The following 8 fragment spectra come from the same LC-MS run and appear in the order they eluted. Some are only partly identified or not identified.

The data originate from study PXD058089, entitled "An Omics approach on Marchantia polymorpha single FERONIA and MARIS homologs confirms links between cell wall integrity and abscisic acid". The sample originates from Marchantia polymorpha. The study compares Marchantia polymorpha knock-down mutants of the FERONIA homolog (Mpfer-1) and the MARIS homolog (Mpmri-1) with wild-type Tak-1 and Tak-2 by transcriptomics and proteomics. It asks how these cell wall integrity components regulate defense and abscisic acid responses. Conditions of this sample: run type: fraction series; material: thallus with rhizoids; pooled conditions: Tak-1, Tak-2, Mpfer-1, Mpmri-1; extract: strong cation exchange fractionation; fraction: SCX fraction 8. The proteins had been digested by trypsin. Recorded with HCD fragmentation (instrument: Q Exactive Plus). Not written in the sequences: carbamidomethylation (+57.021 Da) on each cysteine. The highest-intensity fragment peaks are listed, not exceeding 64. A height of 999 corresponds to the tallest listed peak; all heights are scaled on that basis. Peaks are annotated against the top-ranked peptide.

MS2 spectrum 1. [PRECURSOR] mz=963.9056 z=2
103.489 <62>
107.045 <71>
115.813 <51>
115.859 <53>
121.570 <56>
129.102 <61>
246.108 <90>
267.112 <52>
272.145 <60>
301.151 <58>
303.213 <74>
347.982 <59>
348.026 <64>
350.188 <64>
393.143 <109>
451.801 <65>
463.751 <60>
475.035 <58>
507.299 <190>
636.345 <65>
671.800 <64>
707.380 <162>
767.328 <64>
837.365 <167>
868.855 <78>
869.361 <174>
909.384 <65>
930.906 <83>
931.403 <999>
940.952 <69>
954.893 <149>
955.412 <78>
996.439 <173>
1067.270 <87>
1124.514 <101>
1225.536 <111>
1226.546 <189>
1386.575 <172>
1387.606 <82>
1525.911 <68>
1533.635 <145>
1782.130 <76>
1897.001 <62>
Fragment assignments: 129.10: y1-H2O | 246.11: b3 | 303.21: y2 | 393.14: b4 | 507.30: y4 | 636.35: y5 | 707.38: y6 | 767.33: y12^2 | 869.36: y14^2 | 1226.55: y10 | 1386.58: y11 | 1533.64: y12
Peptide call: STGM[Oxidation]FCTQ[Deamidated]CEAEGFRK at M+1 - 90%
Monoisotopic mass: 1924.7754 Da
Source protein: Puromycin-sensitive aminopeptidase (MARPO_0042s0035, A0A2R6X1M0)

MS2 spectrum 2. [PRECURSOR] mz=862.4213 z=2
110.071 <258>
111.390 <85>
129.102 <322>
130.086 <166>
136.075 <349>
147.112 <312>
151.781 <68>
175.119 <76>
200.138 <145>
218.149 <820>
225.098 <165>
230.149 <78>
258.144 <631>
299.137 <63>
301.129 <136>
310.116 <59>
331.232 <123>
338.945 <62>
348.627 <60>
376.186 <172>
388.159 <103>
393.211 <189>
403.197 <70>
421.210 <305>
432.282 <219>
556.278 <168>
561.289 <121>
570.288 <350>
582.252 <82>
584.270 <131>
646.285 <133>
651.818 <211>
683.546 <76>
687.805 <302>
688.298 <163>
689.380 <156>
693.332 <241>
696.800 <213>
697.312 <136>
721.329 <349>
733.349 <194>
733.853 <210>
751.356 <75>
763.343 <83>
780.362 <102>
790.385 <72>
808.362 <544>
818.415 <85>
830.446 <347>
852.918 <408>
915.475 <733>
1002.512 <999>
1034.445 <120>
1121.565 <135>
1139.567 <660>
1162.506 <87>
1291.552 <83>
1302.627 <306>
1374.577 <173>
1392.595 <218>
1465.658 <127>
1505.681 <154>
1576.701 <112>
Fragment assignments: 110.07: imm(H) | 129.10: y1-H2O | 130.09: y1-NH3 | 136.08: imm(Y) | 147.11: y1 | 200.14: y2-H2O | 218.15: y2 | 225.10: int HS | 230.15: a3 | 258.14: b3 | 301.13: int YH | 331.23: y3 | 388.16: int YHS | 393.21: a4 | 403.20: b4-H2O | 421.21: b4 | 432.28: y4 | 556.28: a5 | 561.29: y10-H2O^2 | 570.29: y10^2 | 584.27: b5 | 646.29: b11^2 | 651.82: y11^2 | 687.81: b12-H2O^2 | 688.30: b12-NH3^2 | 689.38: y6 | 693.33: a6 | 696.80: b12^2 | 721.33: b6 | 733.35: y12^2 | 733.85: y12^2 13C | 780.36: b14-NH3^2 | 808.36: b7 | 818.42: y7 | 852.92: p-H2O^2 | 915.48: y8 | 1002.51: y9 | 1034.45: b9 | 1121.57: y10-H2O | 1139.57: y10 | 1162.51: b10 | 1291.55: b11 | 1302.63: y11 | 1374.58: b12-H2O | 1392.60: b12 | 1505.68: b13 | 1576.70: b14
Peptide call: SGIYYHSPEQETIAK at M+1 - 99%
Monoisotopic mass: 1721.8261 Da
Source protein: peptide-methionine (S)-S-oxide reductase (AXG93_942s1210, A0A176WBA3)

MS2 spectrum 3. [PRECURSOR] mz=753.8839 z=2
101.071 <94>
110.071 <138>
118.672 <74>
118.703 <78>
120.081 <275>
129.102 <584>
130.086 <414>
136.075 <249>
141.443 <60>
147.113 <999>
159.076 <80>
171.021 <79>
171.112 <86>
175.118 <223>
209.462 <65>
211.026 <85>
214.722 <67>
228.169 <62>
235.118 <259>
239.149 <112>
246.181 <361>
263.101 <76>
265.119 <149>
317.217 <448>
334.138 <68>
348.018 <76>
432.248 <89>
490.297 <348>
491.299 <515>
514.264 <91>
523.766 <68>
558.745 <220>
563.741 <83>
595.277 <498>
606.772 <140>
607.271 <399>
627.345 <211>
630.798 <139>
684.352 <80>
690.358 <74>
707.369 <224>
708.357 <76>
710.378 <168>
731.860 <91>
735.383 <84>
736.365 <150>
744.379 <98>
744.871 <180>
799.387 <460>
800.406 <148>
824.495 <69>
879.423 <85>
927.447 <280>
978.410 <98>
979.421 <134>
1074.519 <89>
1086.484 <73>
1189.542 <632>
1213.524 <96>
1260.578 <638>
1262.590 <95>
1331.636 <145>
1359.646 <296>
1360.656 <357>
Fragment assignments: 101.07: imm(Q) | 120.08: imm(F) | 129.10: y1-H2O | 130.09: y1-NH3 | 147.11: y1 | 171.11: int LG | 228.17: y2-H2O | 239.15: b2-NH3 | 246.18: y2 | 263.10: int FD | 317.22: y3 | 334.14: int FDA | 432.25: y4 | 514.26: b4 | 595.28: b10^2 | 627.35: b5 | 630.80: b11^2 | 690.36: y6-NH3 | 707.37: y6 | 744.38: p-H2O^2 | 744.87: p-NH3^2 | 799.39: b7 | 879.42: y8 | 927.45: b8 | 1074.52: b9 | 1189.54: b10 | 1260.58: b11 | 1359.65: b12 | 1360.66: b12 13C
Peptide call: VREELGDQFDAVK at M+1 - 99%
Monoisotopic mass: 1504.7522 Da

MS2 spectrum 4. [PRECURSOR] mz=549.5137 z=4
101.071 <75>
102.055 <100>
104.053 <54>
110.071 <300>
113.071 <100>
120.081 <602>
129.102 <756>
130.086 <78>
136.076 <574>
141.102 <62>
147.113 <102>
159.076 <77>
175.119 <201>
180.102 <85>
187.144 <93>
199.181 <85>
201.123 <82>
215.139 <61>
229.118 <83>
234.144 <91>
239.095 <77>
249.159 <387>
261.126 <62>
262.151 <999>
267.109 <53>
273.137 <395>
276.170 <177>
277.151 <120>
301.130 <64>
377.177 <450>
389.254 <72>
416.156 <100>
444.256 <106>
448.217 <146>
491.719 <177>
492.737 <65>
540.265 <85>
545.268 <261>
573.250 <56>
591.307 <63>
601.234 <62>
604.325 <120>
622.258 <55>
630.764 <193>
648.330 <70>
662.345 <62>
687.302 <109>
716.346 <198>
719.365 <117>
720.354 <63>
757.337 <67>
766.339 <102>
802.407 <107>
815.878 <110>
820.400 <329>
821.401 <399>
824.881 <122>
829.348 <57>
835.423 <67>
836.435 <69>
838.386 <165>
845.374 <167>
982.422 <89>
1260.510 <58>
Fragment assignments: 102.06: imm(E) | 110.07: imm(H) | 120.08: imm(F) | 136.08: imm(Y) | 159.08: int SA | 175.12: y1 | 187.14: int TI-CO | 201.12: int ID-CO | 215.14: int TI | 229.12: int ID | 262.15: y2 | 267.11: int HE | 273.14: y5^2 | 276.17: b2 | 301.13: int YH | 377.18: y3 | 389.25: b3 | 416.16: int DYH | 448.22: y4 | 491.72: y9^2 | 545.27: y5 | 573.25: y10^2 | 591.31: b5 | 622.26: y11-NH3^2 | 630.76: y11^2 | 662.35: b6 | 687.30: y12^2 | 719.37: b7 | 757.34: y14-H2O^2 | 766.34: y14^2 | 802.41: b8-H2O | 815.88: b15-H2O^2 | 824.88: b15^2 | 845.37: y8 | 982.42: y9 | 1260.51: y11
Peptide call: FKIDSAGTIDYHEGNPADSR at M+2 - 99%
Monoisotopic mass: 2192.0134 Da

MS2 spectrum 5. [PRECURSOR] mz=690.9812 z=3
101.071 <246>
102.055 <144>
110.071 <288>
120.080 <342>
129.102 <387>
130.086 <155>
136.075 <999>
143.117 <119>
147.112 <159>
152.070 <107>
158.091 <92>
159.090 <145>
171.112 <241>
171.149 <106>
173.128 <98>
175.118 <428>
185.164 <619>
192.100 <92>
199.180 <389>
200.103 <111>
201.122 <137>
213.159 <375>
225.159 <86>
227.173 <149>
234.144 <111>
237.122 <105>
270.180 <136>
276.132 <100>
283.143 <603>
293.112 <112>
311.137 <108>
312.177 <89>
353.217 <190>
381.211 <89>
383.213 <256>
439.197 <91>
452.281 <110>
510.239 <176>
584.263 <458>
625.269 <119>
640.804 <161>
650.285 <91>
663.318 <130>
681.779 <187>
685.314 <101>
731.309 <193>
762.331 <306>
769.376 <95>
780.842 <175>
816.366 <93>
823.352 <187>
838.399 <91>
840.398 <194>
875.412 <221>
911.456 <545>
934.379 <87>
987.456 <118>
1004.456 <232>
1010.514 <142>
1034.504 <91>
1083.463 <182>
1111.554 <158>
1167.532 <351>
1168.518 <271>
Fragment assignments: 101.07: imm(Q) | 102.06: imm(E) | 110.07: imm(H) | 120.08: imm(F) | 136.08: imm(Y) | 158.09: y1-NH3 | 175.12: y1 | 270.18: int AVV | 283.14: a2 | 311.14: b2 | 312.18: y2 | 383.21: y3 | 439.20: b3 | 510.24: b4 | 681.78: y12^2 | 731.31: y13^2 | 780.84: y14^2 | 816.37: y15^2 | 1168.52: b10
Peptide call: YFQAVVSEEDGM[Oxidation]DSIAHR at M+1 - 99%
Monoisotopic mass: 2068.9160 Da

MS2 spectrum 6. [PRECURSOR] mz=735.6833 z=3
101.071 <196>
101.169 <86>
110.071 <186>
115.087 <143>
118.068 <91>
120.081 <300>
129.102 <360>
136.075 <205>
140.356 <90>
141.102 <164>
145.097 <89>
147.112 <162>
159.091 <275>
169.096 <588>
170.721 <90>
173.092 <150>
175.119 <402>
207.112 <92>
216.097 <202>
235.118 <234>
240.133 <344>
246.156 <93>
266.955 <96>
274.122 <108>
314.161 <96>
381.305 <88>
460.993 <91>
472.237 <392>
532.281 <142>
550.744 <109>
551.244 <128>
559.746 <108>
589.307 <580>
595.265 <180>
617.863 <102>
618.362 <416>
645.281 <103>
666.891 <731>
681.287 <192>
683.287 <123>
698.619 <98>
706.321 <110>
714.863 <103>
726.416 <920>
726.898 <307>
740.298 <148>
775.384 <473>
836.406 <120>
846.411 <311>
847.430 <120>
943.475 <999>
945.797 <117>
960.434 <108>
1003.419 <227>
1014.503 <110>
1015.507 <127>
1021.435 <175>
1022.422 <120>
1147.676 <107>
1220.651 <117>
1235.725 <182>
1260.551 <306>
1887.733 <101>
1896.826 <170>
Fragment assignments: 110.07: imm(H) | 120.08: imm(F) | 141.10: int PA-CO | 145.10: int TA-CO | 159.09: imm(W) | 169.10: int PA | 173.09: int TA | 175.12: y1 | 235.12: int HP | 240.13: int PAA | 246.16: y2 | 472.24: y10^2 | 532.28: y6 | 550.74: b11-H2O^2 | 551.24: b11-NH3^2 | 559.75: b11^2 | 589.31: y7 | 595.27: b12^2 | 683.29: b6 | 706.32: b15-NH3^2 | 740.30: b7 | 775.38: y8 | 846.41: y9 | 943.48: y10 | 1003.42: b10-H2O | 1014.50: y11 | 1015.51: y11 13C | 1021.44: b10 | 1260.55: b13
Peptide call: FADHPN[Deamidated]GPPSPAAPAWGGAGTAR at M+2 - 90%
Monoisotopic mass: 2202.0243 Da
Source protein: BAT2 N-terminal domain-containing protein (AXG93_1487s1160, A0A176WN51)

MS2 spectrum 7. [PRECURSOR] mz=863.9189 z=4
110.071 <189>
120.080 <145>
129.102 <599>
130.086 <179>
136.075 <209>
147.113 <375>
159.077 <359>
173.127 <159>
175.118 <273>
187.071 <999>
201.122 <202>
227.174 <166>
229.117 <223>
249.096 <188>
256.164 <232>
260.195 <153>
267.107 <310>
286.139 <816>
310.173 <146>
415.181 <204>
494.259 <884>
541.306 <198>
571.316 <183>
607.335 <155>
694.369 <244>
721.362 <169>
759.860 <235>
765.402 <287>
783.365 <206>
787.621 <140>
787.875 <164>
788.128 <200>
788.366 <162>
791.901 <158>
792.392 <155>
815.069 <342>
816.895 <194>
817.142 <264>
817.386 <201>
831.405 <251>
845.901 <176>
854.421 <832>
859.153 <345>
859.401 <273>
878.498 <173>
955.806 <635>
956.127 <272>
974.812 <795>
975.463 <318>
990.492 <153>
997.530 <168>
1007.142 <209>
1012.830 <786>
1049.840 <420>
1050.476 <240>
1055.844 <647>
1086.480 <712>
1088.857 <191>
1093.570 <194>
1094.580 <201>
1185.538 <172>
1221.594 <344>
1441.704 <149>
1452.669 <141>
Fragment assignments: 110.07: imm(H) | 129.10: y1-H2O | 130.09: y1-NH3 | 136.08: imm(Y) | 147.11: y1 | 159.08: a2 | 187.07: b2 | 286.14: b3 | 310.17: y2 | 415.18: b4 | 494.26: y4 | 607.34: y5 | 694.37: y6 | 765.40: y7 | 878.50: y8 | 1093.57: y10 | 1094.58: y10 13C | 1221.59: y23^2 | 1452.67: y28-NH3^2
Peptide call: DAVENGPSTHPGATHVEDEDGKLTNLASLPSYK at M+3 - 80%; else DAVEN[Deamidated]GPSTHPGATHVEDEDGKLTNLASLPSYK at M+2 - 10%

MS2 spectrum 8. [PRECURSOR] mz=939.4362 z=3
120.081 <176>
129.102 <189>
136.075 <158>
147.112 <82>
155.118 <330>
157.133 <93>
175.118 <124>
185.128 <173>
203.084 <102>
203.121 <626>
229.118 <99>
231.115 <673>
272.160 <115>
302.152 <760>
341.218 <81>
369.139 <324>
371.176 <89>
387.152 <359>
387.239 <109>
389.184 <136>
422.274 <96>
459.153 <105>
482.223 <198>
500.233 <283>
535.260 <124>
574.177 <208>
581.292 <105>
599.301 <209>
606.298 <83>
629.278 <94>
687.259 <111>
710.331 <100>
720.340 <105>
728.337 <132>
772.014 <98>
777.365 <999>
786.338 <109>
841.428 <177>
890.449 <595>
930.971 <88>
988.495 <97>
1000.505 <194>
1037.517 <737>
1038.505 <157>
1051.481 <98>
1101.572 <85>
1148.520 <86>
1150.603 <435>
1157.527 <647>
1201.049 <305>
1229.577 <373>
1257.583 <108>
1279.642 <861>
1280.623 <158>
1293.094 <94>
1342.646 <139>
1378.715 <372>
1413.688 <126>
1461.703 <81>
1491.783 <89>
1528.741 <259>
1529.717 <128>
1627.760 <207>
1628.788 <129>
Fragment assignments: 120.08: imm(F) | 129.10: y1-H2O | 136.08: imm(Y) | 147.11: y1 | 203.12: a2 | 231.12: b2 | 272.16: int ALS | 302.15: b3 | 422.27: y3 | 459.15: int PDMD | 574.18: int PDMDD | 687.26: int PDMDDI | 1000.51: y9 | 1051.48: y19^2 | 1148.52: y21-H2O^2 | 1157.53: y21^2 | 1201.05: y22^2 | 1229.58: y11 | 1257.58: y23^2 | 1293.09: y24^2 | 1342.65: y12 | 1413.69: y13
Peptide call: VMALSPDMDDIVDAINDGDYTAAFKK at M+1 - 90%
Monoisotopic mass: 2814.3092 Da
Source protein: Serine aminopeptidase S33 domain-containing protein (AXG93_3137s1070, A0A176W3S4)